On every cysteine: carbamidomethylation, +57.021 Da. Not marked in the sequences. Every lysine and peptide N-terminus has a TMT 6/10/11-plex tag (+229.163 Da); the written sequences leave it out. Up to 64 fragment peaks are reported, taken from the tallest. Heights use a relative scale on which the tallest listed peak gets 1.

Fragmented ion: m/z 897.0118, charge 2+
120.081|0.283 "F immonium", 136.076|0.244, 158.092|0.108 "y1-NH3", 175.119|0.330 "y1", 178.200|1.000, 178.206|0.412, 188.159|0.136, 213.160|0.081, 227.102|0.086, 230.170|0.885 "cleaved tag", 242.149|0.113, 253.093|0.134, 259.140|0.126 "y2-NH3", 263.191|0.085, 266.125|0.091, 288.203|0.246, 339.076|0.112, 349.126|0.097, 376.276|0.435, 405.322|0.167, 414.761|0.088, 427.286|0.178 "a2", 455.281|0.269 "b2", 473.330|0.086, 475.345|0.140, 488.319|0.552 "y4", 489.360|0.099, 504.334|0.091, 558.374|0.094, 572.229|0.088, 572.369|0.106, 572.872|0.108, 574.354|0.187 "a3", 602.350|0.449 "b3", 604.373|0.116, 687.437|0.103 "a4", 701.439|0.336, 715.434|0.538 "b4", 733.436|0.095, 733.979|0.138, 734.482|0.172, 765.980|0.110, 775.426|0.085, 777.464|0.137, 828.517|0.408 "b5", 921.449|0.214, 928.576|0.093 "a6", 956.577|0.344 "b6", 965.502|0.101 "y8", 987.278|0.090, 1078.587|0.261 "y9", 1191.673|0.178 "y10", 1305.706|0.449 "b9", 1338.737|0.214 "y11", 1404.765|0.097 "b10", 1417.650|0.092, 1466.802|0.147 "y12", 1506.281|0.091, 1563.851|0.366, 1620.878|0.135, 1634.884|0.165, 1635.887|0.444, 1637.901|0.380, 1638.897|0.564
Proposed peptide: PQFLLQFSDVLTR
Posterior probability: 99%
Modifications: only the fixed ones
Chemical formula: C81[13C]4H134N19[15N]O22
Precursor mass error: +0.2 ppm
Matched intensity: 44%
Cleavages seen: 9 of 12
Protein: Proline dehydrogenase 1, mitochondrial (Prodh, Q9WU79)
Location: 240-252
Species: Mus musculus
Neutral mass: 1792.009 Da
Order not shown by the fragments: F7-D9, L11-T12

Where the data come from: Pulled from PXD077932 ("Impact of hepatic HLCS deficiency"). The specimen is from Mus musculus. Conditions of this sample: run type: fraction series; material: liver; genotype: Hlcs floxed; time: 24 h fasted; tmt mix: eGFP-injected control and iCre-injected Hlcs liver knockout; fraction: 24. Cleavage enzyme: trypsin. Spectra from Orbitrap Fusion Lumos, fragmentation method HCD.